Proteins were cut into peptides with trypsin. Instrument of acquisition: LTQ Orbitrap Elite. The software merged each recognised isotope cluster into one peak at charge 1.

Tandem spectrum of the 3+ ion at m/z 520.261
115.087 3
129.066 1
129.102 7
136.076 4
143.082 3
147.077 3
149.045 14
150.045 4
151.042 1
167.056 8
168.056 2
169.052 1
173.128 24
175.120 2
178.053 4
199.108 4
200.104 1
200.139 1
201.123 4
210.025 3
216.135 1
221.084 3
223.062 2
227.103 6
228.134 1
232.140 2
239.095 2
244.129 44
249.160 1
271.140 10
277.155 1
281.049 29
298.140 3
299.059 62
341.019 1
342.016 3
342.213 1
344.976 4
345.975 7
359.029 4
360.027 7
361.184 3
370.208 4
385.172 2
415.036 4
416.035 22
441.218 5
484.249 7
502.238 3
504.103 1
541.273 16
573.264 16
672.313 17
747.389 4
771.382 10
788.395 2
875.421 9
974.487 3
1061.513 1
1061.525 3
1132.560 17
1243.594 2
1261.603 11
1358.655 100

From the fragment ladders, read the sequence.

From precursor m/z 520.261 and charge 3+, the neutral mass comes to 1557.761 Da.

The y-ion series, read from the C-terminus, with a start of 19.018 (water plus a proton):
y1 175.120: +156.102 = R
y2 232.140: +57.020 = G
y3 361.184: +129.044 = E
y5 573.264: +212.080 = possibly D + P
y7 788.395: +215.131 = possibly K + S
y8 875.421: +87.026 = S
y9 974.487: +99.066 = V
y10 1061.525: +87.038 = S
y11 1132.560: +71.035 = A
y12 1261.603: +129.043 = E
y13 1358.655: +97.052 = P
Last y ion to whole peptide (MH+): 200.11 = possibly L/I + S, or T + V

From a start of one proton (1.007), the b ions read from the N-terminal end:
b2 201.123: +200.116 = possibly L/I + S, or T + V
b ion 771.382: +570.259 = a stretch that the mass alone does not identify

Partial sequence: [gap 200.116]PEASVS[gap 215.131][gap 212.080]EGR.

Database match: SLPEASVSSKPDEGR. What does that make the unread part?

200.116 = SL (calculated 200.116)
215.131 = SK (calculated 215.127)
212.080 = PD (calculated 212.080)
Whole peptide: calculated 1557.763 Da, measured 1557.761.

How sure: 99%
Interpreted peaks: 173.128 a2, 175.120 y1, 201.123 b2, 232.140 y2, 298.140 PEA internal, 361.184 y3, 385.172 PEAS internal, 573.264 y5, 771.382 b8, 788.395 y7, 875.421 y8, 974.487 y9, 1061.525 y10, 1132.560 y11, 1243.594 y12-18, 1261.603 y12, 1358.655 y13